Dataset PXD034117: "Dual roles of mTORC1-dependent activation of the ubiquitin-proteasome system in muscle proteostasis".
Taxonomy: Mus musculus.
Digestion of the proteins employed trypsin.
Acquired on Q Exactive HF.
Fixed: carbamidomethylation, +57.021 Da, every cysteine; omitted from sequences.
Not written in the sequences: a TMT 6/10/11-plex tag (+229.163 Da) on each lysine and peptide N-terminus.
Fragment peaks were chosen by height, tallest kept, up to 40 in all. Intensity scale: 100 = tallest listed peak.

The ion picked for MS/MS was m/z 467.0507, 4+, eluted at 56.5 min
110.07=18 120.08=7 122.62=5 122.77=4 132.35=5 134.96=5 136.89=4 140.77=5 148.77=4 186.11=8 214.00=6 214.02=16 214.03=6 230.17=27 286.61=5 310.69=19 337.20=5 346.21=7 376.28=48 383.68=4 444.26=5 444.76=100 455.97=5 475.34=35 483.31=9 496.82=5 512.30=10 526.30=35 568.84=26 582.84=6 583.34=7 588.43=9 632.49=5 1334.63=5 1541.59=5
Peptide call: EKGDYILIVK
Match probability: 99%
Chemical formula: C79[13C]12H152N15[15N]3O22; Intensity explained: 55%; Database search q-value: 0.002; Source protein: Filamin-C (Flnc, Q8VHX6); Protein positions: 2701-2710
Assignments:
230.17	cleaved tag
376.28	y1
444.76	b4++
475.34	y2
526.30	b5++
582.84	b6++
588.43	y3